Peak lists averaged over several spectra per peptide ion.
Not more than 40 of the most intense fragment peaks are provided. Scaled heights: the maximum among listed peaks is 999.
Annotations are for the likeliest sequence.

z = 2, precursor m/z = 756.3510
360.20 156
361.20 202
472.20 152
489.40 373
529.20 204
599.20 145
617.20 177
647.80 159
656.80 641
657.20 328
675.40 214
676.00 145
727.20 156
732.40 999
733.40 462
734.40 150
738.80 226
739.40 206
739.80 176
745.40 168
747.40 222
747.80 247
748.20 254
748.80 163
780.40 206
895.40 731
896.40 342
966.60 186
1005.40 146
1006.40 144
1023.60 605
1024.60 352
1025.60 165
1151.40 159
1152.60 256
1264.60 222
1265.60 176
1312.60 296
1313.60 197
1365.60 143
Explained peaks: 360.20 = b_3+ | 361.20 = y_3+ | 472.20 = b_4-NH3+ | 489.40 = y_4+ | 529.20 = b_5-NH3+ | 599.20 = b_6-H2O+ | 617.20 = b_6+ | 656.80 = y_11++ | 675.40 = y_5+ | 732.40 = y_6+ | 733.40 = y_6+ 13C | 747.40 = prec-H2O++ | 748.20 = prec-NH3++ | 780.40 = b_7+ | 895.40 = y_7+ | 896.40 = y_7+ 13C | 966.60 = y_8+ | 1005.40 = b_9-H2O+ | 1023.60 = y_9+ | 1024.60 = y_9+ 13C | 1151.40 = b_10+ | 1152.60 = y_10+ | 1264.60 = b_11+ | 1265.60 = b_11+ 13C | 1312.60 = y_11+ | 1313.60 = y_11+ 13C | 1365.60 = b_12+
Hits:
1. AQC(cam)EGAYGWQITK: 0.99
Chemical formula: C66H98N18O21S | Theoretical neutral mass: 1510.6875 Da

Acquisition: Sample source (organism): Danio rerio. Acquired with CID fragmentation. Fragment tolerance: 0.5 m/z.